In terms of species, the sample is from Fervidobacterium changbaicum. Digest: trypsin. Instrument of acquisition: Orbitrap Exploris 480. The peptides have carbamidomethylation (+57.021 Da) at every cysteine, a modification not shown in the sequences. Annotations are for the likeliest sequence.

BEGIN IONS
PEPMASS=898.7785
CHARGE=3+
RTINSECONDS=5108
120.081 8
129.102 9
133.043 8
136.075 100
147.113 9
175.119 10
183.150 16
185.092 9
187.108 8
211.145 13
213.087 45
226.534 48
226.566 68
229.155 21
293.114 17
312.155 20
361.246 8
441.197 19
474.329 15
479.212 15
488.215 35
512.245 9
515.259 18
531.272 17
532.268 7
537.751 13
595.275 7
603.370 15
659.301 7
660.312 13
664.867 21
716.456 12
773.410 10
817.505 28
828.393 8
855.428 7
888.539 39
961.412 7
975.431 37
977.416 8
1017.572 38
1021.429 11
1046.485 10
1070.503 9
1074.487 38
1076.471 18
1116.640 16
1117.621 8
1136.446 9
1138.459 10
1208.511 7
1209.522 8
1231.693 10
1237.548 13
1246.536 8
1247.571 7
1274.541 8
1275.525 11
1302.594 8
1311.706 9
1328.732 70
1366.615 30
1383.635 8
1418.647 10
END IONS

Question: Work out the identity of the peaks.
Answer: 147.113 is y1 +K; 361.246 is y3 +TI; 474.329 is y4 +L; 603.370 is y5 +E; 716.456 is y6 +I; 817.505 is y7 +T; 888.539 is y8 +A; 1017.572 is y9 +E; 1116.640 is y10 +V; 1231.693 is y11 +D; 1328.732 is y12 +P; 664.867 is y12(2+); 515.259 is b4; 828.393 is b7 +PSE; 975.431 is b8 +M(+15.99); 488.215 is b8(2+); 1074.487 is b9 +V; 537.751 is b9(2+); 1237.548 is b10 +Y; 1366.615 is b11 +E; 1046.485 is b18(2+); 129.102 is y1-H2O; 229.155 is y4-NH3(2+); 1311.706 is y12-NH3; 479.212 is b8-H2O(2+); 1302.594 is b11-CH4SO; 185.092 is internal PS; 213.087 is internal PD; 293.114 is internal YE; 312.155 is internal PDV; 441.197 is internal EPDV; 136.075 is imm Y

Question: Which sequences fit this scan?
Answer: {"YIHTPSEM(+15.99)VYEPDVEATIELTIK": "99%"}